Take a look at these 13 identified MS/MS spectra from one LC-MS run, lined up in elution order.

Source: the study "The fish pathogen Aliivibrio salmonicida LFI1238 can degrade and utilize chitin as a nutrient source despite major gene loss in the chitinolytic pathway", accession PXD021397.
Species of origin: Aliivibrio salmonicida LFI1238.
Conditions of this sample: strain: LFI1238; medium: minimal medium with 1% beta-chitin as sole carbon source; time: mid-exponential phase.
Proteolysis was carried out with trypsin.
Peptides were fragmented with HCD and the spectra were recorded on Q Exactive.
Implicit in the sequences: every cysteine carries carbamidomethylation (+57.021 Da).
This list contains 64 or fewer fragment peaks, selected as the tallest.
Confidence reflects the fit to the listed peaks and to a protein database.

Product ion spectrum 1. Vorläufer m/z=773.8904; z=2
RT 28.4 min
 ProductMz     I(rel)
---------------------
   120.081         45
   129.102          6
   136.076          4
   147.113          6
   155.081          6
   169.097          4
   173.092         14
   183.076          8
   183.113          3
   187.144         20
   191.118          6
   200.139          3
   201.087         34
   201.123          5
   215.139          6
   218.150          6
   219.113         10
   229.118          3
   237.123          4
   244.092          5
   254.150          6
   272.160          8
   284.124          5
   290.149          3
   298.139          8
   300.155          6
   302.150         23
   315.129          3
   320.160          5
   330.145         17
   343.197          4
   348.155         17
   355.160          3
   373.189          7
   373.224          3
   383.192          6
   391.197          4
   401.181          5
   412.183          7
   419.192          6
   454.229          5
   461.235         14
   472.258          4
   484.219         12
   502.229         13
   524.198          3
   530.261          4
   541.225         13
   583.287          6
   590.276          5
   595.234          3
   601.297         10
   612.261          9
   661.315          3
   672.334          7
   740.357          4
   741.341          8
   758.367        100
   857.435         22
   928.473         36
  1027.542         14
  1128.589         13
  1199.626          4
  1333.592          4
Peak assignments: 120.081 is F immonium, 129.102 is y1-H2O+, 147.113 is y1+, 169.097 is internal PA, 173.092 is a2+, 183.076 is b2-H2O+, 191.118 is internal AF-CO, 200.139 is y2-H2O+, 201.087 is b2+, 201.123 is y2-NH3+, 218.150 is y2+, 219.113 is internal AF, 244.092 is internal EN, 254.150 is internal ATV-H2O, 272.160 is internal ATV, 290.149 is internal AFA, 298.139 is internal PAE, 315.129 is internal AEN, 320.160 is a3+, 330.145 is b3-H2O+, 343.197 is internal ATVA, 348.155 is b3+, 391.197 is a4+, 401.181 is b4-H2O+, 412.183 is internal PAEN, 419.192 is b4+, 461.235 is y4+, 502.229 is b5-H2O+, 541.225 is internal PAENE, 590.276 is y5+, 601.297 is b6-H2O+, 612.261 is internal PAENEA, 661.315 is y6+, 672.334 is b7-H2O+, 740.357 is y7-H2O+, 741.341 is y7-NH3+, 758.367 is y7+, 857.435 is y8+, 928.473 is y9+, 1027.542 is y10+, 1128.589 is y11+, 1199.626 is y12+
Matches: {"EAFATVAVPAENEAK": "99%"}
Elemental formula: C68H107N17O24
Share of listed intensity explained: 79%

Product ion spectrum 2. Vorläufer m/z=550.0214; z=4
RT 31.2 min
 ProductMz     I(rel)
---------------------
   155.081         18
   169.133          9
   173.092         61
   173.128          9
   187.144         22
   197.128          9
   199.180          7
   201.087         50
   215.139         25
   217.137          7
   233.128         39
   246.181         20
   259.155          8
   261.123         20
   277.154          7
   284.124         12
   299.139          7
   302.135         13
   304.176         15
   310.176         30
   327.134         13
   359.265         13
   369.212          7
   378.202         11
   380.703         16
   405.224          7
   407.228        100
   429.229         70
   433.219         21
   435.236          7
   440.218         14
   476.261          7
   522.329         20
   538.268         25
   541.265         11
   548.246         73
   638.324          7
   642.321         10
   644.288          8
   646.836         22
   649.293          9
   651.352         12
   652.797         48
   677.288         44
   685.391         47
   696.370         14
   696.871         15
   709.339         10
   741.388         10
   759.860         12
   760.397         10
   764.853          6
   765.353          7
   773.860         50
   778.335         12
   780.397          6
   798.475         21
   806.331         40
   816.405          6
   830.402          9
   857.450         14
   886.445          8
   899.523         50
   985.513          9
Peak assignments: 261.123 is y4-NH3++, 304.176 is b2+, 310.176 is y2+, 405.224 is a3+, 407.228 is y3+, 433.219 is b3+, 538.268 is y4+, 548.246 is b4+, 638.324 is y10-NH3++, 644.288 is b10-NH3++, 646.836 is y10++, 649.293 is a5+, 651.352 is y5+, 652.797 is b10++, 677.288 is b5+, 696.370 is y11++, 696.871 is y11++ 13C, 709.339 is b11++, 764.853 is b12-H2O++, 765.353 is b12-NH3++, 773.860 is b12++, 778.335 is a6+, 780.397 is y6+, 806.331 is b6+, 816.405 is y13-H2O++, 830.402 is b13++
Matches: {"RFEDEEVQRDIEIMPYK": "99%"}
Elemental formula: C96H149N25O32S
Share of listed intensity explained: 47%
Likely interfering peptide: AETLYYIVK (2+, m/z 550.31): 201.087 is b2+, 246.181 is y2+, 302.135 is b3+, 359.265 is y3+, 522.329 is y4+, 685.391 is y5+, 798.475 is y6+, 899.523 is y7+

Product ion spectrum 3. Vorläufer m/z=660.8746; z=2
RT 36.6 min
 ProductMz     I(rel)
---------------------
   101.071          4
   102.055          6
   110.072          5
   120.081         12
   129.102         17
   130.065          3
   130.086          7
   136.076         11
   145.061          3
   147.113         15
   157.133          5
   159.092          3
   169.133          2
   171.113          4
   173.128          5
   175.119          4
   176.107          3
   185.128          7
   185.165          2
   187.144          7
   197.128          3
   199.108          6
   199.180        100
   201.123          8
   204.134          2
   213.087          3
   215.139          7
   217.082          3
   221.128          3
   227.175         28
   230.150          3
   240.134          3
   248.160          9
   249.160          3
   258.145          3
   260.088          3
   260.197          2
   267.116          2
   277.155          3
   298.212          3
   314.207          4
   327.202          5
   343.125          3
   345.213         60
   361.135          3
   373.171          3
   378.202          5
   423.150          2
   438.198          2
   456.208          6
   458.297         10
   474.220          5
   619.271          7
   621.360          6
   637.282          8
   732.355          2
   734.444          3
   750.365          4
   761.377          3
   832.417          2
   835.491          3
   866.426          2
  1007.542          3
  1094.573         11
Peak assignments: 129.102 is y1-H2O+, 130.086 is y1-NH3+, 136.076 is Y immonium, 145.061 is internal SG, 147.113 is y1+, 171.113 is internal PT-CO, 173.128 is internal LS-CO, 187.144 is internal TL-CO, 197.128 is internal TL-H2O, 199.108 is internal PT, 199.180 is a2+, 201.123 is internal LS, 215.139 is internal TL, 217.082 is internal DT, 227.175 is b2+, 230.150 is y2-H2O+, 240.134 is internal LSG-H2O, 248.160 is y2+, 249.160 is internal LY-CO, 258.145 is internal LSG, 260.088 is internal SGD, 277.155 is internal LY, 314.207 is b3+, 327.202 is y3-H2O+, 345.213 is y3+, 361.135 is internal SGDT, 373.171 is internal LSGD, 378.202 is internal TLY, 458.297 is y4+, 621.360 is y5+, 734.444 is y6+, 835.491 is y7+, 1007.542 is y9+, 1094.573 is y10+
Matches: {"LLSGDTLYIPTK": "99%"}
Elemental formula: C61H101N13O19
Share of listed intensity explained: 75%

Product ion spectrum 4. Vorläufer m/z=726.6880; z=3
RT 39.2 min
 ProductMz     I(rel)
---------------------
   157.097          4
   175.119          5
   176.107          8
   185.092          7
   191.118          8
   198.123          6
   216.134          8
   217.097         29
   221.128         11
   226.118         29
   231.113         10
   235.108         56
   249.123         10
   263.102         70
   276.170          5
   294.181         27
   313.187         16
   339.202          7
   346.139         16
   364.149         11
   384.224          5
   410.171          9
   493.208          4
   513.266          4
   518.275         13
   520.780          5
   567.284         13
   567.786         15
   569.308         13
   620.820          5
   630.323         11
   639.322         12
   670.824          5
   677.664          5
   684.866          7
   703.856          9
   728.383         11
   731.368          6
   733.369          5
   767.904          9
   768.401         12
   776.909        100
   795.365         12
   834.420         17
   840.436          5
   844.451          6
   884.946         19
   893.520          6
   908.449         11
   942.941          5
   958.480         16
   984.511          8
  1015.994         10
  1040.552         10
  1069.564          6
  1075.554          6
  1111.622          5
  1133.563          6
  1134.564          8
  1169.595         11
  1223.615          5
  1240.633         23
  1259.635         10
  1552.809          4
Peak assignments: 157.097 is internal PS-CO, 185.092 is internal PS, 198.123 is internal SK-H2O, 216.134 is internal SK, 221.128 is internal FT-CO, 231.113 is internal FT-H2O, 235.108 is a2+, 249.123 is internal FT, 263.102 is b2+, 276.170 is y2-H2O+, 294.181 is y2+, 313.187 is internal PSK, 346.139 is internal DFT-H2O, 364.149 is internal DFT, 384.224 is internal PSKA, 410.171 is b3+, 493.208 is b4-H2O+, 513.266 is internal PSKAE, 520.780 is y8++, 569.308 is y4+, 620.820 is y10++, 639.322 is y16+++, 677.664 is y17+++, 684.866 is y11++, 728.383 is y12++, 767.904 is y13-H2O++, 768.401 is y13-NH3++, 776.909 is y13++, 834.420 is y14++, 840.436 is y6+, 884.946 is y15++, 942.941 is b16++, 958.480 is y16++, 1015.994 is y17++, 1040.552 is y8+, 1169.595 is y9+, 1223.615 is y10-NH3+, 1240.633 is y10+, 1552.809 is y13+
Matches: {"FDFTDPSKAESIRDFQFK": "99%"}
Elemental formula: C100H144N24O31
Share of listed intensity explained: 70%
Likely interfering peptide: FGIPQISTGDM[+15.9949]LR (2+, m/z 725.87): 175.119 is y1+, 795.365 is y7+, 844.451 is b8+, 908.449 is y8+, 1133.563 is y10+

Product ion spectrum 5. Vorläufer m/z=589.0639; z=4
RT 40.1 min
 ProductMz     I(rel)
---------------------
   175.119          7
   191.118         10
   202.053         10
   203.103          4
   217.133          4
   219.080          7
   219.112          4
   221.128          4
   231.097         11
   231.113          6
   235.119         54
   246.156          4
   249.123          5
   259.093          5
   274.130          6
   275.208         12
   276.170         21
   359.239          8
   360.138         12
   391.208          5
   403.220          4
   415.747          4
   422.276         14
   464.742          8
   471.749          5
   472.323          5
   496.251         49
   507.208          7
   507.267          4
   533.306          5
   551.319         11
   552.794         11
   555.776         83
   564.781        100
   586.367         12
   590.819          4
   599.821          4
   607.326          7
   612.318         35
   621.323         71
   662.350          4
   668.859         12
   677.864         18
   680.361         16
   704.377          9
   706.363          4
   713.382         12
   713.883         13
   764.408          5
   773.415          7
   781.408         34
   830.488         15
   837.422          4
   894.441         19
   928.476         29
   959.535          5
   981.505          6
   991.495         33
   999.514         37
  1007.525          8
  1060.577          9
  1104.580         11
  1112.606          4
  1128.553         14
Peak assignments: 191.118 is internal AF-CO, 203.103 is internal TE-CO, 219.112 is internal AF, 221.128 is internal FT-CO, 231.097 is internal TE, 231.113 is internal FT-H2O, 235.119 is b2+, 249.123 is internal FT, 259.093 is internal EE, 274.130 is b3-H2O+, 275.208 is y2+, 276.170 is internal FK, 360.138 is internal TEE, 391.208 is y6++, 422.276 is y3+, 464.742 is y7++, 471.749 is b9++, 507.208 is internal FTEE, 507.267 is b10++, 533.306 is y4-H2O+, 551.319 is y4+, 555.776 is b11-H2O++, 564.781 is b11++, 612.318 is b12-H2O++, 621.323 is b12++, 662.350 is y5-H2O+, 668.859 is b13-H2O++, 677.864 is b13++, 680.361 is y5+, 704.377 is b14-H2O++, 713.382 is b14++, 713.883 is b14++ 13C, 781.408 is y6+, 928.476 is y7+, 981.505 is y8-H2O+, 999.514 is y8+, 1112.606 is y9+, 1128.553 is b11+
Matches: {"HPGSRPPNVADIIAFTEEFKK": "99%"}
Elemental formula: C107H165N29O31
Share of listed intensity explained: 73%
Likely interfering peptide: AM[+15.9949]FSLHTEPFNIIAR (3+, m/z 588.30): 175.119 is y1+, 219.080 is b2+, 246.156 is y2+, 359.239 is y3+, 472.323 is y4+, 586.367 is y5+, 830.488 is y7+, 959.535 is y8+, 1060.577 is y9+

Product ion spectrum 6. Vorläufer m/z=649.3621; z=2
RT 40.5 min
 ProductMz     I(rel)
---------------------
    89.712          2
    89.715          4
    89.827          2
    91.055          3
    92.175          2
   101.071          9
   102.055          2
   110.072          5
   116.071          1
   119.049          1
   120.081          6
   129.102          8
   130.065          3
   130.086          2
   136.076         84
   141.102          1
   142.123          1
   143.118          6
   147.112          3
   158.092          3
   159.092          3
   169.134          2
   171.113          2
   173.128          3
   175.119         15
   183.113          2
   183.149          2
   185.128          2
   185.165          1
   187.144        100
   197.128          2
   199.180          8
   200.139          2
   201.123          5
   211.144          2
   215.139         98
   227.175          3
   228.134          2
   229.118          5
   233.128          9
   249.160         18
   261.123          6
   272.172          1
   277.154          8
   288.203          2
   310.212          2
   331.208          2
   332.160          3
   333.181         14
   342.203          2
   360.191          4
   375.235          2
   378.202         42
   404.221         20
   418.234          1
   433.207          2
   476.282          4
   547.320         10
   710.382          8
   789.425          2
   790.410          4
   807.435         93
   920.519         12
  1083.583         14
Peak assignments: 136.076 is Y immonium, 158.092 is y1-NH3+, 173.128 is internal SL-CO, 175.119 is y1+, 183.113 is internal SL-H2O, 183.149 is internal LP-CO, 187.144 is a2+, 197.128 is b2-H2O+, 201.123 is internal SL, 211.144 is internal LP, 215.139 is b2+, 233.128 is internal PY-CO, 249.160 is internal LY-CO, 261.123 is internal PY, 277.154 is internal LY, 288.203 is y2+, 332.160 is internal PYA, 360.191 is b3-H2O+, 375.235 is y3+, 378.202 is b3+, 404.221 is y7++, 433.207 is internal PYAT, 476.282 is y4+, 547.320 is y5+, 710.382 is y6+, 789.425 is y7-H2O+, 790.410 is y7-NH3+, 807.435 is y7+, 920.519 is y8+, 1083.583 is y9+
Matches: {"TLYLPYATSLR": "99%"}
Elemental formula: C61H96N14O17
Share of listed intensity explained: 84%

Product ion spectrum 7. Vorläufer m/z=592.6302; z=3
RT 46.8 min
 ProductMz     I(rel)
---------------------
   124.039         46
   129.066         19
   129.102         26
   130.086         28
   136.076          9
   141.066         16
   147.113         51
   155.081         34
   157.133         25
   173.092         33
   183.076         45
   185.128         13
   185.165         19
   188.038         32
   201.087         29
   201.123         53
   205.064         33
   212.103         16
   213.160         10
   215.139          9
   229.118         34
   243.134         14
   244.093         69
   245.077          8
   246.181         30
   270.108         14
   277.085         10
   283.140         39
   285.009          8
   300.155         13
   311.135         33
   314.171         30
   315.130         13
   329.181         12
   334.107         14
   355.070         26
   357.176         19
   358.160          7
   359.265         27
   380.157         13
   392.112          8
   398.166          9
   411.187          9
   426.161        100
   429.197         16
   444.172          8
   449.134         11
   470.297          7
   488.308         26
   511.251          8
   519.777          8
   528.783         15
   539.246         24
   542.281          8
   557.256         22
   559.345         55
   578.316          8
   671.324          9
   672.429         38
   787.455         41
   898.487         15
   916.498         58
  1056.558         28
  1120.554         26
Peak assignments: 129.066 is internal AG, 129.102 is y1-H2O+, 130.086 is y1-NH3+, 147.113 is y1+, 157.133 is internal LA-CO, 173.092 is a2+, 183.076 is b2-H2O+, 185.128 is internal LA, 185.165 is internal LV-CO, 201.087 is b2+, 201.123 is internal DL-CO, 205.064 is internal GM[+15.9949], 213.160 is internal LV, 215.139 is internal EL-CO, 229.118 is internal DL, 243.134 is internal EL, 244.093 is internal GAD, 245.077 is internal ED, 246.181 is y2+, 277.085 is internal M[+15.9949]E, 300.155 is internal ADL, 311.135 is b4-H2O+, 314.171 is internal LAE, 315.130 is internal AGAD, 334.107 is internal GM[+15.9949]E, 357.176 is internal GADL, 358.160 is internal EDL, 359.265 is y3+, 392.112 is internal M[+15.9949]ED, 426.161 is b5-H2O+, 429.197 is internal EDLA, 444.172 is b5+, 449.134 is internal GM[+15.9949]ED, 470.297 is y4-H2O+, 488.308 is y4+, 539.246 is b6-H2O+, 557.256 is b6+, 559.345 is y5+, 672.429 is y6+, 787.455 is y7+, 898.487 is y8-H2O+, 916.498 is y8+, 1056.558 is y10-CH4SO+, 1120.554 is y10+
Matches: {"EAGADLVGM[+15.9949]EDLAELVK": "99%"}
Elemental formula: C75H126N18O29S
Share of listed intensity explained: 78%

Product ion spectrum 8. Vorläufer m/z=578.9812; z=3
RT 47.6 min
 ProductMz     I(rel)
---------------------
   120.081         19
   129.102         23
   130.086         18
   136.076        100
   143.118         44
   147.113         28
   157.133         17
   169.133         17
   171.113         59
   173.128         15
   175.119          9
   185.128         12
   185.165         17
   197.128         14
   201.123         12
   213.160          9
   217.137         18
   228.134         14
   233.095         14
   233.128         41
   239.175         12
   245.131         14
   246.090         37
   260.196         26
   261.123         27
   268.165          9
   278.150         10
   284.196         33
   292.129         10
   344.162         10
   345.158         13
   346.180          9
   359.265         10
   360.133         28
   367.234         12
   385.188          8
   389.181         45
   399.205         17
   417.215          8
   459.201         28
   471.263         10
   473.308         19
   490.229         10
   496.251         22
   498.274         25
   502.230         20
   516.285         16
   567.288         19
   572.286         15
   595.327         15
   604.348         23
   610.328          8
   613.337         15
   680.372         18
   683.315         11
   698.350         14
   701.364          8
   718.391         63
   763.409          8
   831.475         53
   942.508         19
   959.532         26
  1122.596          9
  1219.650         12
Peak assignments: 129.102 is y1-H2O+, 130.086 is y1-NH3+, 136.076 is Y immonium, 143.118 is a2+, 147.113 is y1+, 157.133 is internal AL-CO, 171.113 is b2+, 185.128 is internal AL, 217.137 is internal LM-CO, 228.134 is internal IN, 233.095 is internal MT, 233.128 is internal PY-CO, 245.131 is internal LM, 246.090 is internal NM, 260.196 is y2+, 261.123 is internal PY, 284.196 is b3+, 292.129 is internal YQ, 345.158 is internal MNV, 346.180 is internal LMT, 359.265 is y3+, 360.133 is internal NMN, 389.181 is internal PYQ, 417.215 is internal ALMT, 459.201 is internal NMNV, 473.308 is y4+, 490.229 is internal TPYQ, 498.274 is b5-H2O+, 516.285 is b5+, 595.327 is b6-H2O+, 604.348 is y5+, 610.328 is y10++, 613.337 is b6+, 701.364 is y6-NH3+, 718.391 is y6+, 831.475 is y7+, 942.508 is y8-NH3+, 959.532 is y8+, 1122.596 is y9+, 1219.650 is y10+
Matches: {"VALMTPYQINMNVIK": "99%"}
Elemental formula: C78H131N19O21S2
Share of listed intensity explained: 75%
Likely interfering peptide: LVPGFEAPVM[+15.9949]LAYSAR (3+, m/z 579.64): 175.119 is y1+, 213.160 is b2+, 367.234 is b4+, 496.251 is y4+, 567.288 is y5+, 680.372 is y6+

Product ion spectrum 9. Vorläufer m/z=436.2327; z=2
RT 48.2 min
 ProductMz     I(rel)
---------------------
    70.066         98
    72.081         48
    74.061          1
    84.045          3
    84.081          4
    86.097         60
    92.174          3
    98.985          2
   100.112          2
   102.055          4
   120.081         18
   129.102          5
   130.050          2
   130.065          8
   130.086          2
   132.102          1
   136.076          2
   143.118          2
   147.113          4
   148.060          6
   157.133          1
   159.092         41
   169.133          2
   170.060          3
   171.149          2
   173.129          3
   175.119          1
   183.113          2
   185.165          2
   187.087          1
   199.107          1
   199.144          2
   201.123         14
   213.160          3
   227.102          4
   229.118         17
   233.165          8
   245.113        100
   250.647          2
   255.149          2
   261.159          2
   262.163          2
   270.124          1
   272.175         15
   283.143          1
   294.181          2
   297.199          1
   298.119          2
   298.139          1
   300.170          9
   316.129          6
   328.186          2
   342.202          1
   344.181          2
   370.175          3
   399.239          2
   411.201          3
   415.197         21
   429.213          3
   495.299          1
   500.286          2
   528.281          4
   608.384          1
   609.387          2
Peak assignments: 70.066 is P immonium, 72.081 is V immonium, 84.045 is E-H2O immonium, 86.097 is L/I immonium, 102.055 is E immonium, 130.050 is y1-H2O+, 148.060 is y1+, 159.092 is W immonium, 185.165 is internal IV-CO, 201.123 is a2+, 213.160 is internal IV, 227.102 is y2-H2O+, 229.118 is b2+, 245.113 is y2+, 272.175 is internal WI-CO, 298.119 is internal EW-H2O, 300.170 is internal WI, 316.129 is internal EW, 344.181 is y3+, 399.239 is internal WIV, 411.201 is internal EWI-H2O, 415.197 is b3+, 429.213 is internal EWI, 500.286 is a4+, 528.281 is b4+
Matches: {"VEWIVPE": "98%"}
Elemental formula: C42H62N8O12
Share of listed intensity explained: 82%

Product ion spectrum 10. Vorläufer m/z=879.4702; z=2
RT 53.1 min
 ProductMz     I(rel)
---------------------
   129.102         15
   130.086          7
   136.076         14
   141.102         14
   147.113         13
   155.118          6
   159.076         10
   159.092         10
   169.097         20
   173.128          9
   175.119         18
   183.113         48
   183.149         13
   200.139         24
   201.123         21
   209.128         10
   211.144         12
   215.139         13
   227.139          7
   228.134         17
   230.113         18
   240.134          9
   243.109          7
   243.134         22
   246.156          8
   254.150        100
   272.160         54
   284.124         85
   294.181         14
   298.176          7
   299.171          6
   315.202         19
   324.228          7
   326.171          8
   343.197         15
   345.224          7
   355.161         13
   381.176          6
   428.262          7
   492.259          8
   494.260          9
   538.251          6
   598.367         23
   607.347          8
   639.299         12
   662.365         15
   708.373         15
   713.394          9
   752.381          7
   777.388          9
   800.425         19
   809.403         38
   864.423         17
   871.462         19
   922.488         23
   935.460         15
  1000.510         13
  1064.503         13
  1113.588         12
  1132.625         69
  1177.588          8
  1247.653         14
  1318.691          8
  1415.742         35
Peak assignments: 129.102 is y1-H2O+, 130.086 is y1-NH3+, 141.102 is internal AP-CO, 147.113 is y1+, 159.076 is internal SA, 169.097 is internal AP, 173.128 is a2+, 183.113 is b2-H2O+, 183.149 is internal PI-CO, 201.123 is b2+, 211.144 is internal PI, 215.139 is internal LT, 230.113 is internal SAA, 240.134 is internal AAP, 254.150 is b3-H2O+, 272.160 is b3+, 284.124 is internal PAD, 294.181 is y2+, 315.202 is a4+, 324.228 is internal PIL, 326.171 is internal DPI, 343.197 is b4+, 355.161 is internal APAD, 381.176 is internal PADP, 494.260 is internal PADPI, 538.251 is y4+, 607.347 is internal PADPIL, 639.299 is y5+, 708.373 is y13++, 752.381 is y6+, 809.403 is y7+, 922.488 is y8+, 1132.625 is y10+, 1247.653 is y11+, 1318.691 is y12+, 1415.742 is y13+
Matches: {"ISAAPADPILGLTDEFK": "99%"}
Elemental formula: C80H128N18O26
Share of listed intensity explained: 69%
Likely interfering peptide: IENQEGVDNFDSILEASDGIM[+15.9949]VAR (3+, m/z 880.08): 175.119 is y1+, 243.134 is b2+, 246.156 is y2+, 345.224 is y3+, 492.259 is y4+, 662.365 is y6+, 777.388 is y7+, 864.423 is y8+, 935.460 is y9+, 1064.503 is y10+, 1177.588 is y11+

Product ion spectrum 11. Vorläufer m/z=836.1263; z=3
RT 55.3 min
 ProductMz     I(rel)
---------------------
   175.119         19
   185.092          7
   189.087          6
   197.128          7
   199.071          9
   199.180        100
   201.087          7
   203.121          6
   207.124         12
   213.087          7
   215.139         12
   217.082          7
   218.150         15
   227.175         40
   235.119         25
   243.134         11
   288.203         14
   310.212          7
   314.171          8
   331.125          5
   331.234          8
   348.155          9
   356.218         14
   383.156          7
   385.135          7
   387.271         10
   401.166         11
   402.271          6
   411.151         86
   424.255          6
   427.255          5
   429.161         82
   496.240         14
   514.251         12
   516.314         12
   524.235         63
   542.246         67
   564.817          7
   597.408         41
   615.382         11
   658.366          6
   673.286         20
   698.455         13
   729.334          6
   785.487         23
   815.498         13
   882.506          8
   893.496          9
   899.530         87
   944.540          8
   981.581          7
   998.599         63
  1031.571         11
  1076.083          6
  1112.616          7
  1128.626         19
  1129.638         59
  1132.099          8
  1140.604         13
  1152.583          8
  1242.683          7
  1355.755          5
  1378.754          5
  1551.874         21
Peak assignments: 199.180 is a2+, 218.150 is y2+, 227.175 is b2+, 310.212 is internal PVL, 314.171 is internal IEA, 331.234 is y3+, 348.155 is internal EAF, 356.218 is b3+, 401.166 is internal PSES, 402.271 is y4+, 424.255 is internal PVLN, 427.255 is b4+, 514.251 is internal PSESL, 516.314 is y5+, 564.817 is y11++, 615.382 is y6+, 658.366 is internal PHPVLN, 815.498 is y8+, 893.496 is y17++, 944.540 is y9+, 1031.571 is y10+, 1076.083 is y20++, 1128.626 is y11+, 1132.099 is y21-NH3++, 1140.604 is y21++, 1355.755 is y13+, 1378.754 is b12+, 1551.874 is y15+
Matches: {"IIEAFFPHPVLNPSESLVNAIAK": "99%"}
Elemental formula: C118H184N28O32
Share of listed intensity explained: 32%

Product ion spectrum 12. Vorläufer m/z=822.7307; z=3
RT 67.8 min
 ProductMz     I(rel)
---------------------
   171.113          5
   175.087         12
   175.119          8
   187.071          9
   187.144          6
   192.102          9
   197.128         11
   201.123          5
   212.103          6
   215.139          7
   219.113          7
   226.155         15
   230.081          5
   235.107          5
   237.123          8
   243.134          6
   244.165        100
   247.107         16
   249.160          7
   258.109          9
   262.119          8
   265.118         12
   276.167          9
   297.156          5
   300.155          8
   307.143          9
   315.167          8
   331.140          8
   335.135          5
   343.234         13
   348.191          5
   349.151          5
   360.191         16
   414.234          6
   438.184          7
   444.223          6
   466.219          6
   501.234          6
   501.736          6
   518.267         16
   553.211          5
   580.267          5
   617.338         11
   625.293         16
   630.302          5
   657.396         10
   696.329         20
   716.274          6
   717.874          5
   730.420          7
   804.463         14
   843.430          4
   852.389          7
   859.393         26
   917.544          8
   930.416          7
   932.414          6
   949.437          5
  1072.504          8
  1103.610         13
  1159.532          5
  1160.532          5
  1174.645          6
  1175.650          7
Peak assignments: 175.119 is y1+, 276.167 is y2+, 625.293 is y5+, 696.329 is y6+, 859.393 is y7+, 930.416 is y16-NH3++, 1072.504 is y9+
Matches: {"GVNGYVGIEQETFNVYAGYETR": "90%"}
Elemental formula: C110H160N28O37
Share of listed intensity explained: 15%

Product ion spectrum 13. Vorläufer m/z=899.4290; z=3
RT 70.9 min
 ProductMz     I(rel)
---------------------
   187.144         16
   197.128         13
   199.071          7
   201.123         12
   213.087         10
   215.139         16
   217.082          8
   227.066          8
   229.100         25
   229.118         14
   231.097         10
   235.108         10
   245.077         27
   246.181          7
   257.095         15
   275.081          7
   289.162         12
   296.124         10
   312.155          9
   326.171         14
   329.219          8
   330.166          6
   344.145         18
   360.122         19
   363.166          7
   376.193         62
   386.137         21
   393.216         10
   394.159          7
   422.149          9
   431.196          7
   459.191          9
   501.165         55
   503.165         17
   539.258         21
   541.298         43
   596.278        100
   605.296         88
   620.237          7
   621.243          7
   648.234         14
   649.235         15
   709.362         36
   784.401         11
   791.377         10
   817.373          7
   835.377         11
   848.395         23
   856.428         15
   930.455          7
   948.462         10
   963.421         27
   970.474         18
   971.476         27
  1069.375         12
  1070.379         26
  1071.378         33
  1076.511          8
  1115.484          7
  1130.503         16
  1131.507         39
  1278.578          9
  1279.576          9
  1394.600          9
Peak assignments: 187.144 is a2+, 197.128 is b2-H2O+, 215.139 is b2+, 246.181 is y2+, 312.155 is internal LDT-H2O, 326.171 is b3-H2O+, 329.219 is y3-CH4SO+, 330.166 is internal LDT, 344.145 is internal LDD, 360.122 is internal PDM[+15.9949], 363.166 is internal YAQ, 376.193 is y3-NH3+, 393.216 is y3+, 394.159 is internal TEY, 459.191 is internal PDM[+15.9949]V, 541.298 is y5-CH4SO+, 605.296 is y5+, 784.401 is y7-CH4SO+, 791.377 is y6+, 817.373 is b7-H2O+, 835.377 is b7+, 848.395 is y7+, 930.455 is b8-H2O+, 948.462 is b8+, 963.421 is y8+, 1076.511 is y9+
Matches: {"ITEYAQELLDDLDTLDGWPDM[+15.9949]VK": "90%"}
Elemental formula: C119H182N26O43S
Share of listed intensity explained: 40%
Likely interfering peptide: CIEDFCNFLGYSNR (2+, m/z 897.88): 289.162 is y2+, 539.258 is y4+, 596.278 is y5+, 709.362 is y6+, 856.428 is y7+, 970.474 is y8+, 1130.503 is y9+